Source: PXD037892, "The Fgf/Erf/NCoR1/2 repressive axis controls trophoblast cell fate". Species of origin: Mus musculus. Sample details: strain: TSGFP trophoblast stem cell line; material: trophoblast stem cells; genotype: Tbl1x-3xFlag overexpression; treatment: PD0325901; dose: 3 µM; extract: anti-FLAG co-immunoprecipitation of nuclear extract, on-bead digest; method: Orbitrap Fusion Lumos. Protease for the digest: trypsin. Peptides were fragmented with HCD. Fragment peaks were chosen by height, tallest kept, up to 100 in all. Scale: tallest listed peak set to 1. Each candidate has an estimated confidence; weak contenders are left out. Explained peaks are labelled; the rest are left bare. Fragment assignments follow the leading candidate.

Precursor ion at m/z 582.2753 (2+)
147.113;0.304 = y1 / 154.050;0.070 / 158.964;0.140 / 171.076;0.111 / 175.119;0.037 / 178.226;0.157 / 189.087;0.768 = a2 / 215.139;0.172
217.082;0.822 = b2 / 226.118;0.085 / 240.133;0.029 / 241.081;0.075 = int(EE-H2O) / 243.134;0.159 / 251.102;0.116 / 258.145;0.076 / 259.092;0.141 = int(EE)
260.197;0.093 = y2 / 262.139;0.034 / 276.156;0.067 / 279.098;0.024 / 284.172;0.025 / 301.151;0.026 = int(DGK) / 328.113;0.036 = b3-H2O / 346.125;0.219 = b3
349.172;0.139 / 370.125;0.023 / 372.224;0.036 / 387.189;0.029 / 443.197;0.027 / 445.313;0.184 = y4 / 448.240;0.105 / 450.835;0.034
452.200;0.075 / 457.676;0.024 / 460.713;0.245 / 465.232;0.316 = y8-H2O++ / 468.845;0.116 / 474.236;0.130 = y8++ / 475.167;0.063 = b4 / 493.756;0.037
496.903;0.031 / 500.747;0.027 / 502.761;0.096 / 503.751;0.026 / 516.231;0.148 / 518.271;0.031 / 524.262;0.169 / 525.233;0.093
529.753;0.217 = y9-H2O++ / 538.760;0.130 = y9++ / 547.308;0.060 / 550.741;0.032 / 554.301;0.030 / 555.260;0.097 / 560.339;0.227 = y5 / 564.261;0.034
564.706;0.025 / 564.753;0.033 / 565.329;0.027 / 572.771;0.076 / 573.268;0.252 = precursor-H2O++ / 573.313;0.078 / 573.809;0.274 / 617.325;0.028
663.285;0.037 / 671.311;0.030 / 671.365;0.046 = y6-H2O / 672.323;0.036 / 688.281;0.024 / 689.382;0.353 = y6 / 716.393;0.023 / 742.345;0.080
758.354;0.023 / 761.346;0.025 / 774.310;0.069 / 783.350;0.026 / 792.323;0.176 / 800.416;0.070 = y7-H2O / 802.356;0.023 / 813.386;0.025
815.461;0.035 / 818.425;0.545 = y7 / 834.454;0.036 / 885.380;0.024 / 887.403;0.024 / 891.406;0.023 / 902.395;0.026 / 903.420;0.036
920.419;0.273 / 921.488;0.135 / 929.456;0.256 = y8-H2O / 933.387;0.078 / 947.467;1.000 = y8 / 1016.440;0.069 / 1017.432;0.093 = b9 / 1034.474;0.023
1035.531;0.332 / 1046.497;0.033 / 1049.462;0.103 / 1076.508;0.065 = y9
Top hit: SEEEEDGKLK
Estimated confidence: confident
Competing matches: none found
Mods: none
Formula: C47H78N12O22
Precursor mass error: +0.6 ppm
Matched intensity: 54%
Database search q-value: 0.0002
Measured neutral mass: 1162.536 Da
Likely co-fragmented peptide: KNSSTVVVSDK/2 at m/z 582.32, with y2 262.139, y3 349.172, y4 448.240, y5 547.308, b6 617.325, b7 716.393, b8 815.461, y8 834.454, y9 921.488, y10 1035.531